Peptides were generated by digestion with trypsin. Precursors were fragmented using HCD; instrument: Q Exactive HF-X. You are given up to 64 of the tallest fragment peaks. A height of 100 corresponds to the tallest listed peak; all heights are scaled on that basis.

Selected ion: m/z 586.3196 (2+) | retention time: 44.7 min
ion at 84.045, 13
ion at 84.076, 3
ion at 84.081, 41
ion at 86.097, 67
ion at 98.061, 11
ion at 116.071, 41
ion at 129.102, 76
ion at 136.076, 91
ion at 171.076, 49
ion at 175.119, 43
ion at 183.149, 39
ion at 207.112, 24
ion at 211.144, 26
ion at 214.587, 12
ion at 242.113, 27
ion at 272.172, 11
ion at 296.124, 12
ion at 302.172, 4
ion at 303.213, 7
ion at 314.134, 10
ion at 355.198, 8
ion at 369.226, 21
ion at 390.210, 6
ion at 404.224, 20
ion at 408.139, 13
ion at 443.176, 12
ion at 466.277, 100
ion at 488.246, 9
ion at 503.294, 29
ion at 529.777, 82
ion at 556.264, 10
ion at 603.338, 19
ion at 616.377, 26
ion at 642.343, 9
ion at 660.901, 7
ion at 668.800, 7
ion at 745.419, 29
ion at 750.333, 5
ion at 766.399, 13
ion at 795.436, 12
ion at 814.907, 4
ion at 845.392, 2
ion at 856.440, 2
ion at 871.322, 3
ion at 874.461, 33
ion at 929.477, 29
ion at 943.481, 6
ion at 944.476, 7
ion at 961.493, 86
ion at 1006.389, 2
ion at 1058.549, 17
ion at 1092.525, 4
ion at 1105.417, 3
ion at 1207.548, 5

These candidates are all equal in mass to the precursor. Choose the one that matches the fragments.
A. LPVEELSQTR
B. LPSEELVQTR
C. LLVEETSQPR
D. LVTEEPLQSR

B

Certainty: very strong, 99%
Peak labels:
Imm-E-18: 84.045
Imm-L/I: 86.097
y1: 175.119
a2: 183.149
b2: 211.144
internal PSE-18: 296.124
internal PSE: 314.134
y3: 404.224
internal PSEE: 443.176
y4: 503.294
y9^2: 529.777
b5: 556.264
y5: 616.377
y6: 745.419
y7: 874.461
y8-18: 943.481
y8-17: 944.476
y8: 961.493
y9: 1058.549
Likely co-fragmented peptide: STAYEDYYYHPPPR, charge 3, m/z 586.93; its peaks: y2 272.172, y3 369.226, y4 466.277, y5 603.338, y6 766.399, y8 1092.525, y9 1207.548